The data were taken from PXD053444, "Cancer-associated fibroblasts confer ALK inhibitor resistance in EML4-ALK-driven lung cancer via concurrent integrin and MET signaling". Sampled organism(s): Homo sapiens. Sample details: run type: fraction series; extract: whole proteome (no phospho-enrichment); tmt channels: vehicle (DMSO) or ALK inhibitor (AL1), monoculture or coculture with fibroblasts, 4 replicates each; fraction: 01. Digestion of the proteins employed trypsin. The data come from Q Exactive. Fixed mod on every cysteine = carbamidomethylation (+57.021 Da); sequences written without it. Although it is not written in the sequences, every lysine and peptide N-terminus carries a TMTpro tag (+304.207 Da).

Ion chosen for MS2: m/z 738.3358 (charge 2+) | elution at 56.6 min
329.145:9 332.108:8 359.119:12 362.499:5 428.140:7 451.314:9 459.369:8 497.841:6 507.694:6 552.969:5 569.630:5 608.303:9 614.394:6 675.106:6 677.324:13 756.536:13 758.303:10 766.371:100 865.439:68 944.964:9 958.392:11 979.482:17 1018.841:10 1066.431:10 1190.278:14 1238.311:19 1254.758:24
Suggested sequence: GDMSAVNDESF (90%)
Calculated mass: 1474.6571 Da
Mass error: -0.0 ppm
Share of listed intensity explained: 56%
Backbone bonds with an ion: 4 of 10
From protein: RING1 and YY1-binding protein (RYBP, Q8N488)
Location: 218-228
Taxon: Homo sapiens
Measured neutral mass: 1474.657 Da
Residues whose order the peaks leave open: G1-M3, S4-A5, D8-F11
Identified fragments: b3 at 608.303 | b5 at 766.371 | b6 at 865.439 | b7 at 979.482 | b4-H2O at 677.324 | VND internal at 329.145 | DES internal at 332.108 | NDE internal at 359.119